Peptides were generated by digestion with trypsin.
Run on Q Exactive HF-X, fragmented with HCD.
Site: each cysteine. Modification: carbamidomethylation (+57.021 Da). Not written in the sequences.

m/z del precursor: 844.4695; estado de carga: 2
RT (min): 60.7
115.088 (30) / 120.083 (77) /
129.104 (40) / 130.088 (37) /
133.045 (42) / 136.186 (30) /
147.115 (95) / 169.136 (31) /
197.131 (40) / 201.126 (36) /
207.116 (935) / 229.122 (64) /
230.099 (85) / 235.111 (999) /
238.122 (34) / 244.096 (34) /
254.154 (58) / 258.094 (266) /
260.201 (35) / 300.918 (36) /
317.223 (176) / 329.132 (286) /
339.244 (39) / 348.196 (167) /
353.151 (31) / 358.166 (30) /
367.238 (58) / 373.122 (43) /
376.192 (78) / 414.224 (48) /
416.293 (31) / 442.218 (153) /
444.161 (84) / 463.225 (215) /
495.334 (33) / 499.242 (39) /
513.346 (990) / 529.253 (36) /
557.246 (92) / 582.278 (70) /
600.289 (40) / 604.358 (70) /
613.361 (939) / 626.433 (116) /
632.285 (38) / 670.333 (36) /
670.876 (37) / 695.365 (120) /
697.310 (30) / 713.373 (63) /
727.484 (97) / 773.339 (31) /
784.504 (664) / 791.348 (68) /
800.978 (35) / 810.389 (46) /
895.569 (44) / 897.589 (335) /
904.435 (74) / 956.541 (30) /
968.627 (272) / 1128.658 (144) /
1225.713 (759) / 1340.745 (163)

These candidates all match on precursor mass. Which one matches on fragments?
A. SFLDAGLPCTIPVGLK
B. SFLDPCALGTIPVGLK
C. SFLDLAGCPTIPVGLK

B. Matches (b and y ions) = 14 for A, 20 for B and 14 for C.

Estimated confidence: almost certain, 99%
Marked peaks:
235.11: b2
513.35: y5
613.36: y12++
207.12: a2
1225.71: y12
784.50: y8
897.59: y9
329.13: internal-PCA
968.63: y10
258.09: internal-PC
463.23: b4
317.22: y3
348.20: b3
1340.75: y13
442.22: internal-PCAL
1128.66: y11
626.43: y6
727.48: y7
147.12: y1
230.10: internal-PC-CO
444.16: internal-DPCA
376.19: internal-FLD
120.08: imm. F
904.44: b8
604.36: y12-H2O++
791.35: b7
229.12: internal-LD
367.24: internal-IPVG
254.15: internal-PVG
373.12: internal-DPC
133.05: imm. C(cam)
600.29: internal-PCALGT
129.10: y1-H2O
197.13: internal-PV
499.24: internal-PCALG
130.09: y1-NH3
670.88: y13++
201.13: internal-LD-CO
260.20: y2
416.29: y4
169.14: internal-PV-CO
773.34: b7-H2O